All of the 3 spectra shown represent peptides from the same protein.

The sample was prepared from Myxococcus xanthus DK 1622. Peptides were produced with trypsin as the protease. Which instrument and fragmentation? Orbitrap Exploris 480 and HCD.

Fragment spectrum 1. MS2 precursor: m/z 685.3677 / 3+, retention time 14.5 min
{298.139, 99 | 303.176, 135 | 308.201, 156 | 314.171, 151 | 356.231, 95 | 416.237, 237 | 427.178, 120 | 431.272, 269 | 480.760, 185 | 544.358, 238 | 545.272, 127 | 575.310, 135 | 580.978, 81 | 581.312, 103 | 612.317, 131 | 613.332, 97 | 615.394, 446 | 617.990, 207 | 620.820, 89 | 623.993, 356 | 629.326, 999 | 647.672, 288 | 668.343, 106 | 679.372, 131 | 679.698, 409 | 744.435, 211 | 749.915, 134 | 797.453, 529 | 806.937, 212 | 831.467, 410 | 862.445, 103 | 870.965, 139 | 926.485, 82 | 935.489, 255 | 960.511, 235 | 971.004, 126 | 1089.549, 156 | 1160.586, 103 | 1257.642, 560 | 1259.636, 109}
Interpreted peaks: 303.176 [y2] | 431.272 [y3] | 544.358 [y4] | 615.394 [y5] | 308.201 [y5²⁺] | 744.435 [y6] | 831.467 [y7] | 416.237 [y7²⁺] | 960.511 [y8] | 480.760 [y8²⁺] | 1089.549 [y9] | 1160.586 [y10] | 1257.642 [y11] | 629.326 [y11²⁺] | 749.915 [y13²⁺] | 806.937 [y14²⁺] | 870.965 [y15²⁺] | 580.978 [y15³⁺] | 935.489 [y16²⁺] | 623.993 [y16³⁺] | 971.004 [y17²⁺] | 647.672 [y17³⁺] | 314.171 [b3] | 797.453 [b7] | 612.317 [b11²⁺] | 862.445 [y15-NH3²⁺] | 926.485 [y16-H2O²⁺] | 679.698 [parent-NH3³⁺] | 298.139 [PAE internal] | 356.231 [NKI internal] | 581.312 [y15³⁺ iso1]
ID: LAEQNKIPAEESEAIKQR
Posterior probability: 99%

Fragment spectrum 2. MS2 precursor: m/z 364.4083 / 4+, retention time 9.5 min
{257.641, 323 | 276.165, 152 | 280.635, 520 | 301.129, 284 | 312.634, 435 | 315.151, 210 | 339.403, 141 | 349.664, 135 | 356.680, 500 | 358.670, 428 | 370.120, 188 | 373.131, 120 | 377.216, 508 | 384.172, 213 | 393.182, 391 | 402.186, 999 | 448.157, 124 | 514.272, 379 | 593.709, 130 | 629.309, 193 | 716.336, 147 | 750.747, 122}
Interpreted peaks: 276.165 [y2] | 377.216 [y3] | 514.272 [y4] | 257.641 [y4²⁺] | 629.309 [y5] | 315.151 [y5²⁺] | 716.336 [y6] | 358.670 [y6²⁺] | 402.186 [y7²⁺] | 301.129 [b2] | 448.157 [b3] | 349.664 [y6-H2O²⁺] | 393.182 [y7-H2O²⁺]
ID: YHM(ox)GFSSDHTTR
Posterior probability: 99%

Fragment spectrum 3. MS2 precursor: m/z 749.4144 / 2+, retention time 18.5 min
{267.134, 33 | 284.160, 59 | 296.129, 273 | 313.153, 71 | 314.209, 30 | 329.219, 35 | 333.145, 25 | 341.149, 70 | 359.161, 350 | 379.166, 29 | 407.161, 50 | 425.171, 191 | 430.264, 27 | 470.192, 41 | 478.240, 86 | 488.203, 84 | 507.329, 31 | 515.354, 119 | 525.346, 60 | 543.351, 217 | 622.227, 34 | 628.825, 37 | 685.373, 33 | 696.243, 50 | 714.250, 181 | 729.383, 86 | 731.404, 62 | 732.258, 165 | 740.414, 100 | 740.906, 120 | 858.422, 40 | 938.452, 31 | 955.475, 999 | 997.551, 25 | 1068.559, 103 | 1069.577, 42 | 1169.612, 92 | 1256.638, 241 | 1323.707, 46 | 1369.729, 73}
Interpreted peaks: 729.383 [y6] | 858.422 [y7] | 955.475 [y8] | 478.240 [y8²⁺] | 1068.559 [y9] | 1169.612 [y10] | 1256.638 [y11] | 628.825 [y11²⁺] | 1369.729 [y12] | 685.373 [y12²⁺] | 329.219 [b3] | 430.264 [b4] | 543.351 [b5] | 1323.707 [b12] | 938.452 [y8-NH3] | 525.346 [b5-H2O] | 1069.577 [b10-H2O] | 515.354 [a5] | 740.414 [parent-H2O²⁺] | 740.906 [parent-NH3²⁺]
ID: KLSTLPEGFNVHR
Posterior probability: 99%

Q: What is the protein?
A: oxoglutarate dehydrogenase (succinyl-transferring) (sucA, Q1CZK3).

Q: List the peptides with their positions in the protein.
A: YHMGFSSDHTTR (313-324), LAEQNKIPAEESEAIKQR (507-524), KLSTLPEGFNVHR (581-593).

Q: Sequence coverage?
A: They account for 43 of the protein's 963 residues (4%).